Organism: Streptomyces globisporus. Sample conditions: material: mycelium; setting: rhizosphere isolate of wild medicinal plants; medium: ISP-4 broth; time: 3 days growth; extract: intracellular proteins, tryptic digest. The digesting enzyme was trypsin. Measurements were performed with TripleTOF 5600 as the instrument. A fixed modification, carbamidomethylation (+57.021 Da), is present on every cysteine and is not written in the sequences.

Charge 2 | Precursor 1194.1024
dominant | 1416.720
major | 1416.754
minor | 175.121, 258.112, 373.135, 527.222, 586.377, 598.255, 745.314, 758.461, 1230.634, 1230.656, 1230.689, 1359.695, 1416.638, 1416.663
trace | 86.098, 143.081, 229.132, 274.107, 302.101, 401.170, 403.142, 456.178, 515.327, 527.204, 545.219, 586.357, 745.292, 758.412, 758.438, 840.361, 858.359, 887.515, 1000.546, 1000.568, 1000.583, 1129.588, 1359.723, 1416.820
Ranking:
#1 TDGEAAAELLGETELETAAQLVR, secure
Elemental formula: C100H167N27O40
Error: +1.6 ppm
Bonds covered: 12 of 22
Protein: Phosphoenolpyruvate carboxylase (ppc, A0ABN8VBQ7)
Organism: Streptomyces globisporus
Residues whose order the peaks leave open: T1-G3, A7-E8, T13-E14, L15-E16, T17-A18, Q20-V22
Fragment ions: 1416.720 -> y13 | 1230.656 -> y11 | 175.121 -> y1 | 758.461 -> y7 | 586.377 -> y5 | 598.255 -> b7-H2O | 373.135 -> internal DGEA | 86.098 -> L/I immonium | 527.204 -> b6-H2O | 302.101 -> internal DGE | 456.178 -> b5-H2O | 274.107 -> b3 | 545.219 -> b6 | 745.292 -> b8 | 1000.583 -> y9 | 1359.723 -> y12 | 143.081 -> internal AA | 403.142 -> b4 | 515.327 -> y4 | 840.361 -> b9-H2O